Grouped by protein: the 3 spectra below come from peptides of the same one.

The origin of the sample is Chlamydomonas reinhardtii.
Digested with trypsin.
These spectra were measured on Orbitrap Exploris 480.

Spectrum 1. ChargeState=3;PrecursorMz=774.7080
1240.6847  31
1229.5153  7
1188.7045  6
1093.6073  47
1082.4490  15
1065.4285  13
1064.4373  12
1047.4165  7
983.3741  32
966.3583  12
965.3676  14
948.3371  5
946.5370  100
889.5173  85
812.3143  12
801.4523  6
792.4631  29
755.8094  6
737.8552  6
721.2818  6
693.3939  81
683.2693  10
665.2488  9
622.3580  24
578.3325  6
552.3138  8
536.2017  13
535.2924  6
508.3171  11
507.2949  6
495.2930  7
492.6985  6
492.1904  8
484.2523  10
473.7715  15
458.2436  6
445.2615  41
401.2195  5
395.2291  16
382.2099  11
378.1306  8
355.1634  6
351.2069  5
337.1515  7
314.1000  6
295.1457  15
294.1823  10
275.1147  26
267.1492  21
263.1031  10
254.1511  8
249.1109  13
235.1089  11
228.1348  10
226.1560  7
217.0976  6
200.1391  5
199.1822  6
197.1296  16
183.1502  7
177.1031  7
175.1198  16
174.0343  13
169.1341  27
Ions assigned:
- y2 +FK, 294.1823
- y3 +T, 395.2291
- y4 +L, 508.3171
- y5 +N, 622.3580
- y6 +A, 693.3939
- y7 +V, 792.4631
- y8 +P, 889.5173
- y8^2, 445.2615
- y9 +G, 946.5370
- y9^2, 473.7715
- y10 +F, 1093.6073
- y11 +F, 1240.6847
- b2 +FD, 263.1031
- b3 +D, 378.1306
- b5 +TG, 536.2017
- b6 +F, 683.2693
- b7 +E, 812.3143
- b9 +NG, 983.3741
- b10 +V, 1082.4490
- b11 +F, 1229.5153
- b9-H2O, 965.3676
- b9-NH3, 966.3583
- b10-H2O, 1064.4373
- b10-NH3, 1065.4285
- a2, 235.1089
- PV-CO internal, 169.1341
- PV internal, 197.1296
- NL-CO internal, 200.1391
- NL internal, 228.1348
- GPV internal, 254.1511
- FF-CO internal, 267.1492
- FF internal, 295.1457
- PVAN internal, 382.2099
- FGPV internal, 401.2195
- PVANL internal, 495.2930
Rank 1: FDDTGFENGVFFGPVANLTFK
Estimated probability: 0.99

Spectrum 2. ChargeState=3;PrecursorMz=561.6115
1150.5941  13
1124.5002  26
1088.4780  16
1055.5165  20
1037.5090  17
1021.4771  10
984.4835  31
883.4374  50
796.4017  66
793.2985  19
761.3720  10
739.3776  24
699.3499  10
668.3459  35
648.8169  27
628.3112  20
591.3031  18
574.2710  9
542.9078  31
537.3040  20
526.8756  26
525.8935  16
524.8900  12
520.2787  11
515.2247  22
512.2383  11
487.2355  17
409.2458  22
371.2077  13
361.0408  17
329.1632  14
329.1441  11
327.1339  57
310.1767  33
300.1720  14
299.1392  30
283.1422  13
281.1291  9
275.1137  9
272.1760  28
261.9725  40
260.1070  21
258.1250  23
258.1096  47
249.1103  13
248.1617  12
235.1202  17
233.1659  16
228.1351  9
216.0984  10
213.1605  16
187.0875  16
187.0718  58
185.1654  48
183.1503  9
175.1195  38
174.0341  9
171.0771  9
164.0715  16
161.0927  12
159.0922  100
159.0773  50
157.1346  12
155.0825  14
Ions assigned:
- y2 +YK, 310.1767
- y3 +V, 409.2458
- y4 +Q, 537.3040
- y5 +M, 668.3459
- y6 +A, 739.3776
- y7 +G, 796.4017
- y8 +S, 883.4374
- y9 +T, 984.4835
- y10 +A, 1055.5165
- b2 +AD, 187.0718
- b3 +A, 258.1096
- b4 +A, 329.1441
- b5 +W, 515.2247
- b6 +L, 628.3112
- b7 +A, 699.3499
- y4-NH3, 520.2787
- y10-H2O, 1037.5090
- y11-H2O, 1150.5941
- a2, 159.0773
- SGA internal, 216.0984
- QV internal, 228.1351
- AW internal, 258.1250
- MQ internal, 260.1070
- WL-CO internal, 272.1760
- WL internal, 300.1720
- AAW internal, 329.1632
- AWL internal, 371.2077
- imm W, 159.0922
Rank 1: ADAAWLATSGAMQVYK
Estimated probability: 0.99

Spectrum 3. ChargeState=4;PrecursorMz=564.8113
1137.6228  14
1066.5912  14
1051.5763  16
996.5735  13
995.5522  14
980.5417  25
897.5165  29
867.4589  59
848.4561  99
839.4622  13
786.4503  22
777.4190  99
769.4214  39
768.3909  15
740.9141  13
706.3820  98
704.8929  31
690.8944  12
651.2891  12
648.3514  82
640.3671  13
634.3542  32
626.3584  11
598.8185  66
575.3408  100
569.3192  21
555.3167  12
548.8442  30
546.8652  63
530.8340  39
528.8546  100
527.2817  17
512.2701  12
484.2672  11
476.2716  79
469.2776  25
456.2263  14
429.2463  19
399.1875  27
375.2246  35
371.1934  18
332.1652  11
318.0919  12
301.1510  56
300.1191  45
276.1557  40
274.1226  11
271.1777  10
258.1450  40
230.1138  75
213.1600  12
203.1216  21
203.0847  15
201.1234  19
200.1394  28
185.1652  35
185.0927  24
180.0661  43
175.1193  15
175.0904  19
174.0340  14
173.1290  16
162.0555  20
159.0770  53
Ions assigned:
- y2 +EK, 276.1557
- y3 +V, 375.2246
- y4 +T, 476.2716
- y5 +V, 575.3408
- y6 +M, 706.3820
- y7 +A, 777.4190
- y8 +A, 848.4561
- b2 +SA, 159.0770
- b3 +A, 230.1138
- b4 +A, 301.1510
- b5 +K, 429.2463
- b9, 769.4214
- b10 +K, 897.5165
- b13^2 +PSD, 598.8185
- b14^2 +V, 648.3514
- b15^2 +L, 704.8929
- y2-H2O, 258.1450
- VT-CO internal, 173.1290
- AM-CO internal, 175.0904
- PS internal, 185.0927
- VL-CO internal, 185.1652
- AK internal, 200.1394
- VT internal, 201.1234
- AM internal, 203.0847
- VL internal, 213.1600
- AAK internal, 271.1777
- AAM internal, 274.1226
- PSD internal, 300.1191
- MVT internal, 332.1652
- PSDV internal, 399.1875
- PGSVK internal, 469.2776
- PSDVL internal, 512.2701
Rank 1: SAAAKPGSVKPSDVLAAMVTVEK
Estimated probability: 0.99

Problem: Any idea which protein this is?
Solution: Plastid lipid-associated protein/fibrillin conserved domain-containing protein (CHLRE_09g401350v5, A8J1I3).

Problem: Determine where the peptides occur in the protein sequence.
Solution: SAAAKPGSVKPSDVLAAMVTVEK (52-74), FDDTGFENGVFFGPVANLTFK (127-147), ADAAWLATSGAMQVYK (222-237).

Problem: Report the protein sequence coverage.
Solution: In residues: 60 of 237, or 25%.